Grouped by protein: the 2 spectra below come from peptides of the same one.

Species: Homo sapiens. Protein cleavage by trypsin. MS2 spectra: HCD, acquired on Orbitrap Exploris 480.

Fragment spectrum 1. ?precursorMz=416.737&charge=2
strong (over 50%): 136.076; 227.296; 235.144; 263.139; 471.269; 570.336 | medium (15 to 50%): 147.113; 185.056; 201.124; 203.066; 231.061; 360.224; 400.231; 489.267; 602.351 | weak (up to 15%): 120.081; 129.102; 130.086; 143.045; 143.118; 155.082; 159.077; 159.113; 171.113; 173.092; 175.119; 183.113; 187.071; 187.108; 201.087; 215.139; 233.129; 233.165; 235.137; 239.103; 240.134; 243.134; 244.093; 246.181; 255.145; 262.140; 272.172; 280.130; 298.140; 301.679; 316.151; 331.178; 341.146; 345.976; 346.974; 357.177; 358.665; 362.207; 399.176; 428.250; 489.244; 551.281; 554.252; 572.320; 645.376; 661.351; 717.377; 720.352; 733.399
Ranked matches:
1. VYVAGAPR	0.99
Matched peaks:
570.336 y6
235.144 a2
471.269 y5
136.076 Y immonium
263.139 b2
400.231 y4
733.399 y7
255.145 y2-17
175.119 y1
272.172 y2
171.113 int. VA
143.118 int. VA-28
362.207 b3

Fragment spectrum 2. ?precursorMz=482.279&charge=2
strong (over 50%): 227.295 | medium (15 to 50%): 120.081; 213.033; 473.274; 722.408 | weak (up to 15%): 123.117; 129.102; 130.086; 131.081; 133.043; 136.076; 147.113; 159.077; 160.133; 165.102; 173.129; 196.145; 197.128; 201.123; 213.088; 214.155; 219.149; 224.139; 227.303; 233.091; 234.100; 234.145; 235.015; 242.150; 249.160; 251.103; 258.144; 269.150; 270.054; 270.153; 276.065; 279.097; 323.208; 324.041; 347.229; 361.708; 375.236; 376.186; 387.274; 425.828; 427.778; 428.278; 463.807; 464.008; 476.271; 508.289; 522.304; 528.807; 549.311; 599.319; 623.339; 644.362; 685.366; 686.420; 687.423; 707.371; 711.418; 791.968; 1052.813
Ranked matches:
1. QIVFEISK	0.99
Matched peaks:
473.274 precursor-18^2
120.081 F immonium
722.408 y6
623.339 y5
214.155 a2
147.113 y1
234.145 y2
129.102 y1-18
476.271 y4
599.319 b5-18
130.086 y1-17
361.708 y6^2
376.186 int. VFE
323.208 b3-18
347.229 y3
224.139 b2-18
242.150 b2

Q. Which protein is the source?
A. Integrin alpha-11 (ITGA11, Q9UKX5).

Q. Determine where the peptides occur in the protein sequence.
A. VYVAGAPR (440-447), QIVFEISK (1127-1134).

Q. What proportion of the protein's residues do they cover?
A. 1% (16 of 1188 residues).